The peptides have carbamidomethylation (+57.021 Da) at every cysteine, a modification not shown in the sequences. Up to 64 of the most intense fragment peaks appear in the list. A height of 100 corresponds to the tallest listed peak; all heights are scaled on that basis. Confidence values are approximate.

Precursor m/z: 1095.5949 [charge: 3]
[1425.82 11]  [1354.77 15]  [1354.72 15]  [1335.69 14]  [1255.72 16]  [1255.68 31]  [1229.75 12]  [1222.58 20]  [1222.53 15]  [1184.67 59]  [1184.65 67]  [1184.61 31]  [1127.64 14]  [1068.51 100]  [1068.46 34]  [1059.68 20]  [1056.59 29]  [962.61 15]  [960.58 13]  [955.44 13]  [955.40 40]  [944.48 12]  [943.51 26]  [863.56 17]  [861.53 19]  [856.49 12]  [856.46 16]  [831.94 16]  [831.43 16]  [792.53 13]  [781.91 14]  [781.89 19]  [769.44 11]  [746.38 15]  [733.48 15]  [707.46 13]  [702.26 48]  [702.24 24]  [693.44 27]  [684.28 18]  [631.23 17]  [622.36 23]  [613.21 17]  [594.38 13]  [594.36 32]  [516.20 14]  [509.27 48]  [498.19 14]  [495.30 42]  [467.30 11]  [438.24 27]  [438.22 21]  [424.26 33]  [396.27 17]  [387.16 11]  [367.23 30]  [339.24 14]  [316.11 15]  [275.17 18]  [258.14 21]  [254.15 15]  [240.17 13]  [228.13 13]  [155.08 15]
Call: EGEEADAPGVIPGIVGAVVVAVAGAISSFIAYQK
ID confidence: very high, 98%
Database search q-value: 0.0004 | Protein match: CD99 antigen (CD99, P14209) | Taxon: Homo sapiens | Measured neutral mass: 3283.763 Da | Order not shown by the fragments: E1-E3, E4-A5, P8-V10, P12-G13, I14-A21, Q33-K34
Peak assignments:
509.27  y4
702.26  b7
495.30  internal PGIVGA
955.40  b10
1068.46  b11
424.26  internal PGIVG
1184.61  y11
1255.68  y12
367.23  internal PGVI
1056.59  y9
438.24  y3
943.51  y8
622.36  y5
258.14  y2-NH3
1222.58  b13
275.17  y2
613.21  b6-H2O
631.23  b6
856.46  y7
1354.72  y13
316.11  b3
516.20  b5
1127.64  y10
498.19  b5-H2O
387.16  internal GEEA
769.44  y6

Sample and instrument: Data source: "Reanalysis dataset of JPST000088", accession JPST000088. The sample originates from Homo sapiens. Digestion was done with trypsin. Mass spectrometer used: TripleTOF 5600.